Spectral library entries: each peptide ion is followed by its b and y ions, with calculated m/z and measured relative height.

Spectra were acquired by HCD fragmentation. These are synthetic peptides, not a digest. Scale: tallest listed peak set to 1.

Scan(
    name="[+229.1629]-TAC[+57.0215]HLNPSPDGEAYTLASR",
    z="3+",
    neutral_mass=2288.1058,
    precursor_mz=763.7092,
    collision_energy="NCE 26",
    mass=[175.119, 262.151, 331.218, 333.188, 350.176, 402.255, 406.718, 446.272, 463.739, 512.266, 547.320, 555.782, 562.286, 590.286, 682.328, 699.345, 710.383, 781.420, 790.372, 812.429, 910.463, 926.472, 967.484, 1082.511, 1110.556, 1179.564, 1266.596, 1363.649, 1477.692],
    h=[0.15, 0.05, 0.07, 0.05, 1.00, 0.17, 0.32, 0.05, 0.90, 0.13, 0.08, 0.07, 0.90, 0.18, 0.03, 0.62, 0.15, 0.25, 0.03, 0.23, 0.05, 0.33, 0.70, 0.23, 0.03, 1.00, 0.22, 0.57, 0.10],
    ann=["y1", "y2", "b1", "y3", "b4^2", "b2", "b5^2", "y4", "b6^2", "b7^2", "y5", "b8^2", "b3", "y11^2", "y13^2", "b4", "y6", "y7", "b13^2", "b5", "y8", "b6", "y9", "y10", "b8", "y11", "y12", "y13", "y14"]
)

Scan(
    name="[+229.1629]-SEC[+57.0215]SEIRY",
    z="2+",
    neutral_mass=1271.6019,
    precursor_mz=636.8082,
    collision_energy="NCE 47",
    mass=[182.081, 317.202, 338.182, 446.245, 451.266, 606.275, 667.341, 693.307, 822.350, 827.372, 956.414],
    h=[0.08, 0.42, 0.19, 0.90, 0.52, 0.95, 0.10, 1.00, 0.89, 0.20, 0.09],
    ann=["y1", "b1", "y2", "b2", "y3", "b3", "y5", "b4", "b5", "y6", "y7"]
)

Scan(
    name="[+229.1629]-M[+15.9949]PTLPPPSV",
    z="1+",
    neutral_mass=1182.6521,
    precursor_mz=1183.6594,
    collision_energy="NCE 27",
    mass=[302.171, 377.206, 399.224, 496.277, 575.306, 609.361, 688.390, 785.443, 807.461, 1066.580],
    h=[0.03, 0.10, 0.07, 0.59, 0.08, 0.02, 1.00, 0.08, 0.08, 0.01],
    ann=["y3", "b1", "y4", "y5", "b3", "y6", "b4", "b5", "y8", "b8"]
)

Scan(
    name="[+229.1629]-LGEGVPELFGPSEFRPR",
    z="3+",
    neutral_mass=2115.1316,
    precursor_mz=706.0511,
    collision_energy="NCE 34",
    mass=[175.119, 214.640, 272.172, 288.174, 343.254, 400.276, 428.273, 444.738, 473.249, 529.318, 546.783, 575.341, 586.340, 603.325, 685.408, 704.384, 716.373, 791.416, 794.418, 887.450, 888.469, 911.504, 922.991, 945.490, 1024.588, 1092.558, 1171.656, 1205.643, 1228.677, 1431.738],
    h=[0.08, 0.02, 0.17, 0.32, 0.11, 0.03, 0.02, 0.22, 0.26, 0.09, 0.23, 0.06, 0.25, 0.37, 1.00, 0.03, 0.32, 0.03, 0.12, 0.20, 0.19, 0.53, 0.08, 0.24, 0.23, 0.12, 0.07, 0.03, 0.06, 0.03],
    ann=["y1", "y3^2", "y2", "y4^2", "b1", "b2", "y3", "y7^2", "y8^2", "b3", "y9^2", "y4", "b4", "y10^2", "b5", "y5", "y12^2", "y6", "y14^2", "y16^2", "y7", "b7", "b15^2", "y8", "b8", "y9", "b9", "y10", "b10", "y12"]
)

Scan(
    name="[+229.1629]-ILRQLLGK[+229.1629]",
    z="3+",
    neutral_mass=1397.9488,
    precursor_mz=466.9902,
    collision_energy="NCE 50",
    mass=[306.723, 343.254, 370.753, 376.276, 433.297, 456.338, 546.381, 612.439, 659.465, 740.498, 787.524],
    h=[0.24, 1.00, 0.05, 0.19, 0.76, 0.48, 0.32, 0.33, 0.09, 0.03, 0.04],
    ann=["b3^2", "b1", "b4^2", "y1", "y2", "b2", "y3", "b3", "y4", "b4", "y5"]
)

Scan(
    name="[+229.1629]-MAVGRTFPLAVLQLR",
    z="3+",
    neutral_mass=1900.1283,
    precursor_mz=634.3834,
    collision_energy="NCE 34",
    mass=[175.119, 288.203, 361.211, 372.723, 416.262, 423.247, 432.248, 455.298, 496.781, 528.832, 529.346, 531.316, 545.307, 588.338, 601.849, 637.368, 685.917, 686.902, 699.451, 735.451, 743.444, 744.439, 770.970, 807.474, 864.016, 909.588, 1056.656, 1157.704],
    h=[1.00, 0.08, 0.19, 0.68, 0.08, 0.24, 0.14, 0.37, 0.36, 0.04, 0.23, 0.19, 0.07, 0.12, 0.22, 0.81, 0.06, 0.95, 0.42, 0.11, 0.50, 0.15, 0.23, 0.64, 0.23, 0.56, 0.09, 0.11],
    ann=["y1", "y2", "b1", "b5^2", "y3", "b6^2", "b2", "y8^2", "b7^2", "y9^2", "y4", "b3", "b8^2", "b4", "b9^2", "b10^2", "y12^2", "b11^2", "y6", "y13^2", "b12^2", "b5", "y14^2", "b13^2", "b14^2", "y8", "y9", "y10"]
)

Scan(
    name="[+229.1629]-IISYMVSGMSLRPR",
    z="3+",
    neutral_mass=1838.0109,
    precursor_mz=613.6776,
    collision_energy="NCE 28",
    mass=[175.119, 271.182, 272.172, 343.254, 408.729, 452.245, 501.779, 543.370, 628.389, 692.347, 706.434, 748.889, 784.431, 816.451, 832.957, 837.474, 903.483, 936.543, 1080.596],
    h=[0.21, 0.12, 0.34, 0.30, 0.16, 0.34, 0.25, 0.24, 0.20, 0.16, 0.82, 0.59, 0.30, 0.13, 0.16, 1.00, 0.42, 0.17, 0.14],
    ann=["y1", "y4^2", "y2", "b1", "y7^2", "y8^2", "y9^2", "b3", "y5", "y12^2", "b4", "y13^2", "b12^2", "y7", "b13^2", "b5", "y8", "b6", "b8"]
)

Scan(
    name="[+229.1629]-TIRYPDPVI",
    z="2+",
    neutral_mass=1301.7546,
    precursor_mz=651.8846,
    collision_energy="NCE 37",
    mass=[328.223, 331.218, 382.237, 430.763, 444.302, 488.277, 536.803, 586.337, 975.546],
    h=[0.03, 0.02, 0.01, 0.01, 0.02, 1.00, 0.05, 0.03, 0.03],
    ann=["y3", "b1", "b4^2", "b5^2", "b2", "b6^2", "b7^2", "b8^2", "b6"]
)

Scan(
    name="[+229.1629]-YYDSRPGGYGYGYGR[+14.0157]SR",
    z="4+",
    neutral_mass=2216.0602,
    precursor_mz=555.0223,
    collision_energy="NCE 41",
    mass=[175.119, 245.148, 262.151, 326.680, 355.191, 393.234, 435.211, 436.722, 457.732, 465.233, 487.244, 489.289, 506.258, 516.255, 546.765, 554.597, 556.297, 563.280, 575.275, 603.786, 608.952, 644.812, 652.313, 671.324, 673.322, 681.657, 709.374, 730.363, 754.854, 758.356, 773.879, 783.365, 912.924, 929.459],
    h=[0.12, 0.04, 0.06, 0.03, 0.05, 0.27, 0.12, 0.04, 0.08, 0.09, 0.02, 0.02, 0.03, 1.00, 0.04, 0.01, 0.14, 0.11, 0.08, 0.29, 0.02, 0.05, 0.64, 0.70, 0.20, 0.03, 0.03, 0.02, 0.02, 0.08, 0.01, 0.04, 0.01, 0.01],
    ann=["y1", "y4^2", "y2", "y5^2", "y6^2", "b1", "y12^3", "y7^2", "b5^2", "y8^2", "y13^3", "y4", "b6^2", "y14^3", "y9^2", "y15^3", "b2", "b8^2", "y10^2", "y11^2", "y16^3", "b9^2", "y12^2", "b3", "b10^2", "b16^3", "y6", "y13^2", "b11^2", "b4", "y14^2", "b12^2", "y16^2", "y8"]
)

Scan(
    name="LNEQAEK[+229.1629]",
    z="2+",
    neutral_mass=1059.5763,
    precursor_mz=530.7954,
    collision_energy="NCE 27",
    mass=[228.134, 352.711, 357.177, 376.276, 417.232, 474.253, 485.235, 505.318, 556.273, 576.355, 685.315, 704.414, 833.457],
    h=[0.42, 0.08, 0.33, 0.52, 0.17, 0.16, 0.17, 0.77, 0.11, 1.00, 0.04, 0.43, 0.28],
    ann=["b2", "y4^2", "b3", "y1", "y5^2", "y6^2", "b4", "y2", "b5", "y3", "b6", "y4", "y5"]
)

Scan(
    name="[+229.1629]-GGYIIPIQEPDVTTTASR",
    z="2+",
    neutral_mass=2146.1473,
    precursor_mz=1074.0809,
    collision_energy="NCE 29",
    mass=[175.119, 287.192, 333.188, 344.213, 434.236, 507.276, 535.283, 620.361, 636.331, 707.862, 733.445, 735.400, 830.497, 943.581, 947.479, 1071.640, 1076.522, 1200.683, 1204.580, 1317.664, 1412.762, 1414.717, 1527.801, 1640.885, 1803.949, 1860.970, 1973.043],
    h=[0.04, 0.02, 0.01, 0.04, 0.02, 0.25, 0.02, 0.62, 0.03, 0.02, 0.84, 0.25, 0.02, 0.06, 0.25, 0.05, 0.06, 0.13, 0.06, 0.03, 0.06, 1.00, 0.15, 0.06, 0.01, 0.01, 0.01],
    ann=["y1", "b1", "y3", "b2", "y4", "b3", "y5", "b4", "y6", "y13^2", "b5", "y7", "b6", "b7", "y9", "b8", "y10", "b9", "y11", "y12", "b11", "y13", "y14", "y15", "y16", "y17", "b17"]
)